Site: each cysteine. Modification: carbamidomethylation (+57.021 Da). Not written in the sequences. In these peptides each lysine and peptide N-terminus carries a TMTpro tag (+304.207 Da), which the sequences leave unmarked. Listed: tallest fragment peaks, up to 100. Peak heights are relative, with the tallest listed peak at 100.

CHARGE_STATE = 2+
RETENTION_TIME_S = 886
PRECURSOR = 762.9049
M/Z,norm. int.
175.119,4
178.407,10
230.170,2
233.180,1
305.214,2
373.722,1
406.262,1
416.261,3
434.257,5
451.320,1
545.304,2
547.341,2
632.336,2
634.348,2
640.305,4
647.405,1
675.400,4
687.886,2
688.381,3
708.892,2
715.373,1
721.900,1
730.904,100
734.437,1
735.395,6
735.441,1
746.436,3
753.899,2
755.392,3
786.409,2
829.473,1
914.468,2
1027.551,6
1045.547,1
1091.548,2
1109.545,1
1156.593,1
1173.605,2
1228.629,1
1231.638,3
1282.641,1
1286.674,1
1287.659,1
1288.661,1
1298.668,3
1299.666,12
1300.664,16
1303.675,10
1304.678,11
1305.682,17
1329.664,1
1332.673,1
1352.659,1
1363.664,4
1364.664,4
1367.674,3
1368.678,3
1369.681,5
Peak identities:
m/z 175.119: y_1 +R
m/z 416.261: y_3 +QL
m/z 545.304: y_4 +E
m/z 632.336: y_5 +S
m/z 1091.548: y_9
m/z 434.257: b_1 +E
m/z 547.341: b_2 +L
m/z 675.400: b_3 +Q
m/z 746.436: b_4 +A
m/z 1109.545: b_7 +M[Oxidation]SE
m/z 715.373: y_6-CH4SO
m/z 786.409: y_7-CH4SO
m/z 914.468: y_8-CH4SO
m/z 1027.551: y_9-CH4SO
m/z 829.473: b_5-CH4SO
m/z 1045.547: b_7-CH4SO
m/z 1173.605: b_8-CH4SO
m/z 1332.673: b_9-H2O
m/z 406.262: a_1
m/z 647.405: a_3
m/z 730.904: precursor-CH4SO++
m/z 753.899: precursor-H2O++
m/z 305.214: whole tag
First choice: ELQAM[Oxidation]SEQLR
Confidence: 90%
Next best: none close
Formula: C57[13C]7H110N16[15N]2O22S | Theoretical neutral mass: 1523.7938 Da | Mass error: +0.9 ppm | Bond coverage: 8 of 9 | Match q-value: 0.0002 | Protein match: Ran-binding protein 9 (RANBP9, Q96S59) | Protein's organism: Homo sapiens | Measured neutral mass: 1523.795 Da

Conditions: Organism of origin: Homo sapiens. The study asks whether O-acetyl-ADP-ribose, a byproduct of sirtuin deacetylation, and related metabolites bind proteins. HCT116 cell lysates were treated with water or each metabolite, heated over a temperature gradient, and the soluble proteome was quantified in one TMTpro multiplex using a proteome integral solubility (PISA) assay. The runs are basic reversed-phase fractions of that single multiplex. Conditions of this sample: strain: HCT116; material: cell lysate; extract: soluble fraction after 48-58 °C heat gradient; multiplexed treatments: water control, O-acetyl-ADP-ribose, ADP-ribose, nicotinamide, NAD, AMP (1 mM each). For digestion, trypsin was used. Fragmentation was carried out by HCD, with Orbitrap Fusion Lumos as the instrument.